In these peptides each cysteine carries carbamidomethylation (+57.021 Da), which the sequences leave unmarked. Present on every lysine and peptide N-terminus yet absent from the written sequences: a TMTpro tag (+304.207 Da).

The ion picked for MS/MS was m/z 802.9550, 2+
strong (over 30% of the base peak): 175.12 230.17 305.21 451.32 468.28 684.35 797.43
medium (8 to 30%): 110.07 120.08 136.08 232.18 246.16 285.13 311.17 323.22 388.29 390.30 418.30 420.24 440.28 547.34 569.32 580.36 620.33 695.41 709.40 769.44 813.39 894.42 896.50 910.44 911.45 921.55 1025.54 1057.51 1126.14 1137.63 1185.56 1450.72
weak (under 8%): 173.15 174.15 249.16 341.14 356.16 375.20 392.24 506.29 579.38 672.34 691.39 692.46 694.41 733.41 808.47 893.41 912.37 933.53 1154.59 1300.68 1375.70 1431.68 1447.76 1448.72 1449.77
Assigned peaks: 451.32 is y1 +K | 580.36 is y2 +E | 709.40 is y3 +E | 808.47 is y4 +V | 921.55 is y5 +L | 1137.63 is y7 +TD | 468.28 is b1 +Y | 569.32 is b2 +T | 684.35 is b3 +D | 797.43 is b4 +L | 896.50 is b5 +V | 1025.54 is b6 +E | 1154.59 is b7 +E | 691.39 is y3-H2O | 440.28 is a1 | 769.44 is a4 | 136.08 is immonium Y | 305.21 is whole tag
Possible identities:
#1 YTDLVEEK: confident, 99%
Mods: only the fixed ones
Molecular formula: C60[13C]14H119N11[15N]4O23
Theoretical neutral mass: 1603.8954 Da
Error: +0.0 ppm
Share of listed intensity explained: 48%
Backbone bonds with an ion: 7 of 7
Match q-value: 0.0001
Source protein: Calpain-6 (Capn6, O35646)
Protein positions: 204-211
Precursor neutral mass: 1603.895 Da
Order taken from the database: none

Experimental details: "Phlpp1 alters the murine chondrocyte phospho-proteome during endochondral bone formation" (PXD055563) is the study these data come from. The sample material stems from Mus musculus. Recorded for this sample: material: chondrocytes; extract: total protein (unenriched); fraction: 10. The enzyme used for digestion was trypsin. Acquired on Orbitrap Fusion Lumos.